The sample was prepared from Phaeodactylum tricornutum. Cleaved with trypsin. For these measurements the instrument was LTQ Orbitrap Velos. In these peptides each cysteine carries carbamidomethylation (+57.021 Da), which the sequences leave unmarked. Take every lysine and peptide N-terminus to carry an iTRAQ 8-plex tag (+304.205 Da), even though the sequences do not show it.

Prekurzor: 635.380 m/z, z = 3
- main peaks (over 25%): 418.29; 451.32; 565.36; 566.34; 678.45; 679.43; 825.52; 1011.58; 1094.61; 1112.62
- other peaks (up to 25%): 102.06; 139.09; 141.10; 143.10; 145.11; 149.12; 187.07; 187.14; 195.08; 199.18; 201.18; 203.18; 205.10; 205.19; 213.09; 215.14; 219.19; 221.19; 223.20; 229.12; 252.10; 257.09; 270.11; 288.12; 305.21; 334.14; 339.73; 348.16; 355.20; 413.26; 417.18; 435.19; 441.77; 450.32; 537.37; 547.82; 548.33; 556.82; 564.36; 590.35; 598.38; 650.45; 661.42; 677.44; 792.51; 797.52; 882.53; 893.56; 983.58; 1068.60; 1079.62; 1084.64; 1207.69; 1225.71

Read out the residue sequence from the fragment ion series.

The precursor at m/z 635.380, charge 3+, has a neutral mass of 1903.118 Da.

Stepping through the y ions from the C-terminus, beginning from water plus a proton (19.018):
y1 451.32: +432.30 = K(+304.21)
y2 566.34: +115.02 = D
y3 679.43: +113.09 = L/I
y4 792.51: +113.08 = L/I
y5 893.56: +101.05 = T
y? 1079.62: +186.06 = a gap that fits W, or A + D, or E + G (order open)
Step from the last y ion to MH+: 824.51 = a gap, left open

b series, read from the N-terminus, starting from a proton (1.007):
b1 418.29: +417.28 = L/I with the terminal +304.21
b2 565.36: +147.07 = F
b3 678.45: +113.09 = L/I
b4 825.52: +147.07 = F
b5 882.53: +57.01 = G
b6 1011.58: +129.05 = E
b7 1112.62: +101.04 = T
b8 1225.71: +113.09 = L/I
How far from the last b ion to MH+ minus water? 660.40 = a gap, left open

With a calculated mass of 1903.128 Da, LFIFGETLLDK is the matched peptide. The ladders do not distinguish L from I.

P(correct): 99%
Fragment ions: immonium E at 102.06; GE internal at 187.07; TL-CO internal at 187.14; FG internal at 205.10; TL internal at 215.14; LD internal at 229.12; GET-H2O internal at 270.11; GET internal at 288.12; tag ion at 305.21; FGE internal at 334.14; b1 at 418.29; FGET internal at 435.19; y1 at 451.32; a2 at 537.37; y2-H2O at 548.33; b2 at 565.36; y2 at 566.34; a3 at 650.45; y3-H2O at 661.42; b3 at 678.45; y3 at 679.43; y4 at 792.51; a4 at 797.52; b4 at 825.52; b5 at 882.53; y5 at 893.56; a6 at 983.58; b6 at 1011.58; y7 at 1079.62; a7 at 1084.64; b7-H2O at 1094.61; b7 at 1112.62; b8-H2O at 1207.69; b8 at 1225.71